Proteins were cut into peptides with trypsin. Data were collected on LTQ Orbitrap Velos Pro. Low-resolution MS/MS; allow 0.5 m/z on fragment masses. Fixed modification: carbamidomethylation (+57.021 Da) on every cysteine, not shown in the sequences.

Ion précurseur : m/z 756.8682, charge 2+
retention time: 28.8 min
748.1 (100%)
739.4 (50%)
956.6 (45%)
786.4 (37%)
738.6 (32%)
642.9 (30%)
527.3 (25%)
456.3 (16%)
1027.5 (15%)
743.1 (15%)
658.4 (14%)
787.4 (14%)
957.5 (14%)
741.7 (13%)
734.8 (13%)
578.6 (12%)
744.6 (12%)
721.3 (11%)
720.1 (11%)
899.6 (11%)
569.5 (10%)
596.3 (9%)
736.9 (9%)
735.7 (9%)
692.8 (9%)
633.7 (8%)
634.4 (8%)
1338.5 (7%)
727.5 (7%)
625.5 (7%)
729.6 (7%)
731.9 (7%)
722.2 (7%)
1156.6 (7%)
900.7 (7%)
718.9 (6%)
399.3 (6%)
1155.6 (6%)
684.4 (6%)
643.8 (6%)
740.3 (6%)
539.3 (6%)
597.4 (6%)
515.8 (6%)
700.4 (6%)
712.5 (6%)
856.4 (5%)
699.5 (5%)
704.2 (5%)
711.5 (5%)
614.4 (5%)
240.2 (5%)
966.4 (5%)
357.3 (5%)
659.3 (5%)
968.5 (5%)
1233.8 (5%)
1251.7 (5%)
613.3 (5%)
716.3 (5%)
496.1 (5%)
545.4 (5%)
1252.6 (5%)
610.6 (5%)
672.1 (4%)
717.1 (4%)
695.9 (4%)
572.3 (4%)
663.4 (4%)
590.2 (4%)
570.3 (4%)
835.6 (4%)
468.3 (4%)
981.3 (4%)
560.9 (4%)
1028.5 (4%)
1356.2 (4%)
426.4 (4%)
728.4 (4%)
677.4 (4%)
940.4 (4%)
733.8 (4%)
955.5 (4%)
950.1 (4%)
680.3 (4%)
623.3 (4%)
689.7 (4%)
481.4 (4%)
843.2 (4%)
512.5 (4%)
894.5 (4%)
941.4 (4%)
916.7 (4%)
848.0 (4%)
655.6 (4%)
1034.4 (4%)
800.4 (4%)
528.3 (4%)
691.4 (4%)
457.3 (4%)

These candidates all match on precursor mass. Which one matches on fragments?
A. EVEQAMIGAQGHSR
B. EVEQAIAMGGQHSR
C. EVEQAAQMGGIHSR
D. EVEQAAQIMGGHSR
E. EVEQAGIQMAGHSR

E, peptide EVEQAGIQMAGHSR. The matched b and y ions number 12 for A, 12 for B, 11 for C, 11 for D and 16 for E.

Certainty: almost certain, 99%
Ions assigned: 748.1 = precursor-H2O^2, 956.6 = y9, 786.4 = y7, 642.9 = y12^2, 527.3 = y5, 456.3 = y4, 1027.5 = y10, 658.4 = y6, 787.4 = y7+i, 957.5 = y9+i, 578.6 = y11^2, 899.6 = y8, 569.5 = y11-H2O^2, 596.3 = b6-H2O, 692.8 = y13^2, 727.5 = b7, 900.7 = y8+i, 399.3 = y3, 1155.6 = y11, 539.3 = b5-H2O, 614.4 = b6, 659.3 = y6+i, 968.5 = b9-H2O, 1251.7 = b12, 1252.6 = b12+i, 468.3 = b4-H2O, 1028.5 = y10+i, 728.4 = b7+i, 528.3 = y5+i, 457.3 = y4+i